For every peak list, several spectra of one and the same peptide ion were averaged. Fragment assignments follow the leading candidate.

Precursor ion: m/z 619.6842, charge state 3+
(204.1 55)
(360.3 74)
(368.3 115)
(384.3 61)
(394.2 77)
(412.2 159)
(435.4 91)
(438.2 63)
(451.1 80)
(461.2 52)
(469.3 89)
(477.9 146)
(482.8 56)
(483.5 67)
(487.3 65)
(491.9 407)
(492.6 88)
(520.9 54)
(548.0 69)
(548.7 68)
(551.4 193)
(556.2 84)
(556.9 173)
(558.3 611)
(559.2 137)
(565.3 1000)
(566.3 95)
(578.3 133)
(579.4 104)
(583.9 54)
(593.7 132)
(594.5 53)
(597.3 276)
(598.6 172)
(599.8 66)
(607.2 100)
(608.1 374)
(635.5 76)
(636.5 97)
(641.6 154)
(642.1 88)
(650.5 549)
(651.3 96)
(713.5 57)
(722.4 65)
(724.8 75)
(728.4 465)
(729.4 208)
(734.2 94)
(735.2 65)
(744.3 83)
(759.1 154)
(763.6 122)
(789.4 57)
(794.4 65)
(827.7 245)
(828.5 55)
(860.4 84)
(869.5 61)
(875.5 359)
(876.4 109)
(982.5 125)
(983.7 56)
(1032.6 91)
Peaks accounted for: 204.1 [y_2 +GK] | 360.3 [y_4 +GV] | 461.2 [y_5 +T] | 558.3 [y_6 +P] | 728.4 [y_8 +LG] | 875.5 [y_9 +F] | 438.2 [y_9²⁺] | 368.3 [b_3 +PNR] | 578.3 [b_5 +PI] | 722.4 [b_7 +GS] | 869.5 [b_8 +F] | 435.4 [b_8²⁺] | 982.5 [b_9 +L] | 491.9 [b_9²⁺] | 565.3 [b_10²⁺ +F] | 650.5 [b_12²⁺ +LG] | 827.7 [b_16²⁺] | 597.3 [y_7-H2O] | 482.8 [b_9-H2O²⁺] | 559.2 [y_6+i] | 729.4 [y_8+i] | 876.4 [y_9+i]
Shortlist: {"PNRPIGSFLFLGPTGVGK": "high"}
Mods: none
Explained intensity: 56%
Protein match: Chaperone protein ClpB (clpB, P63284)
Position in protein: 594-611

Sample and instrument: Taxon: Escherichia coli. The fragmentation method was CID. Low-resolution MS/MS; allow 0.5 m/z on fragment masses.